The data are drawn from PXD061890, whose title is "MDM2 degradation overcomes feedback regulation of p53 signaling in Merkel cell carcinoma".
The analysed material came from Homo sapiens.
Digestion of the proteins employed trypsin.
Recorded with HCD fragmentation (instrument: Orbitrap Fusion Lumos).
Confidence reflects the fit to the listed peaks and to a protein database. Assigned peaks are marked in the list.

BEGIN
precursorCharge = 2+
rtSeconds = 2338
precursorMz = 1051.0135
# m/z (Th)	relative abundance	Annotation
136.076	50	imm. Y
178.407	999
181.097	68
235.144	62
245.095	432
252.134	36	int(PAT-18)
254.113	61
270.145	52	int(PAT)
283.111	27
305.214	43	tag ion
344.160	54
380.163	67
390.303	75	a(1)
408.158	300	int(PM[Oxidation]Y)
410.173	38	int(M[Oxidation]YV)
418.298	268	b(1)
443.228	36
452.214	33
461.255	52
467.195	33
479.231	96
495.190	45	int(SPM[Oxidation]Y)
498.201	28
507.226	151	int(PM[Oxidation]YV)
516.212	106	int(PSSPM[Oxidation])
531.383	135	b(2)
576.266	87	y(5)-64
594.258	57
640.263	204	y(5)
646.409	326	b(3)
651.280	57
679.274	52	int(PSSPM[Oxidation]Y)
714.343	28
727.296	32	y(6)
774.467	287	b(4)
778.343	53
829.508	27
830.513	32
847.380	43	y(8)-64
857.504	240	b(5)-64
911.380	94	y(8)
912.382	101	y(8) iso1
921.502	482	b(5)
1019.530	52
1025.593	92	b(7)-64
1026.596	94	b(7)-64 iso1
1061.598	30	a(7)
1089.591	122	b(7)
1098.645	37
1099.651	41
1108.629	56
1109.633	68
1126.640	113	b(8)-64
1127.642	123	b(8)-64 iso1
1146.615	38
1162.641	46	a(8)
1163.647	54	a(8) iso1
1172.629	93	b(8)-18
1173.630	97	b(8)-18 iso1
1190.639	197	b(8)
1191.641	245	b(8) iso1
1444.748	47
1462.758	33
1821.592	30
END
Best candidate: [TMTpro]-ILDQM[Oxidation]PATPSSPM[Oxidation]YVD
Chance of being right: 0.99
Elemental formula: C85[13C]7H146N18[15N]2O31S2 | Mass error: +2.1 ppm | Matched intensity: 63% | Bond coverage: 9 of 15 | Organism: Homo sapiens